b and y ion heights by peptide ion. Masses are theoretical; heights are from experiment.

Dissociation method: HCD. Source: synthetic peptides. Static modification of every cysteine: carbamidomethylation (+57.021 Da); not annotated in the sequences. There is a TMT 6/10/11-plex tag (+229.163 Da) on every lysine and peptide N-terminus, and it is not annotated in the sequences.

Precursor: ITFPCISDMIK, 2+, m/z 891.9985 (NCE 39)
343.2543 100 b1
376.2757 90 y1
444.3019 88 b2
489.3598 31 y2
591.3704 54 b3
596.8170 4 y8(2+)
620.4003 63 y3
688.4232 3 b4
735.4272 14 y4
822.4592 28 y5
848.4538 11 b5
935.5433 12 y6
961.5378 6 b6
1048.5698 3 b7
1095.5740 7 y7
1163.5968 20 b8
1192.6267 55 y8
1294.6373 7 b9
1339.6952 10 y9
1407.7213 4 b10
1440.7428 17 y10

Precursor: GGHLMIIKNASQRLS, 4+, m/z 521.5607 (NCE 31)
110.0706 11 imm H
241.1397 45 b3(2+)
297.6817 82 b4(2+)
344.2131 5 b2
363.2019 45 b5(2+)
419.7440 21 b6(2+)
436.9457 21 b8(3+)
474.9600 5 b9(3+)
481.2720 100 b3
498.6391 8 b10(3+)
503.2936 5 y4
566.8354 50 y8(2+)
590.3256 18 y5
594.3561 18 b4
623.3774 66 y9(2+)
661.3628 8 y6
679.9195 82 y10(2+)
725.3966 8 b5
745.4398 71 y11(2+)
775.4057 13 y7
801.9818 11 y12(2+)

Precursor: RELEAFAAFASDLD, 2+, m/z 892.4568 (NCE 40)
134.0448 1 y1
247.1288 14 y2
386.2713 6 b1
515.3139 6 b2
523.7952 100 b7(2+)
559.3138 89 b8(2+)
628.3979 4 b3
632.8480 23 b9(2+)
668.3666 9 b10(2+)
757.4406 14 b4
769.3961 10 b12(2+)
828.4777 11 b5
975.5461 14 b6
1046.5833 19 b7
1117.6204 27 b8
1264.6887 4 b9
1537.7848 3 b12

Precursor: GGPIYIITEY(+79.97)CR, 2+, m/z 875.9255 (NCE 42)
175.1190 45 y1
287.1917 34 b1
335.1496 14 y2
344.2131 54 b2
441.2659 12 b3
554.3500 73 b4
578.1793 24 y3
707.2219 8 y4
717.4133 100 b5
808.2695 18 y5
830.4974 43 b6
921.3536 16 y6
943.5814 12 b7
1034.4376 9 y7
1197.5010 11 y8
1576.7321 6 b11

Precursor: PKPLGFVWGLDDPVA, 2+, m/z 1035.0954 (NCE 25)
286.1761 12 y3
599.3916 4 b7(2+)
684.4809 4 b2
686.3356 5 y7
692.4313 8 b8(2+)
720.9420 5 b9(2+)
777.4841 5 b10(2+)
834.9975 25 b11(2+)
872.4149 5 y8
892.5110 100 b12(2+)
941.0374 10 b13(2+)
990.5716 41 b14(2+)
1197.7760 7 b7
1383.8553 6 b8
1784.0148 5 b12

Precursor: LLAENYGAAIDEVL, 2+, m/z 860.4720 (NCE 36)
132.1019 4 y1
231.1703 11 y2
343.2543 15 b1
456.3383 22 b2
527.3754 32 b3
656.4180 36 b4
770.4610 100 b5
933.5243 27 b6
990.5458 42 b7
1061.5829 52 b8
1132.6200 56 b9
1245.7041 4 b10
1360.7310 5 b11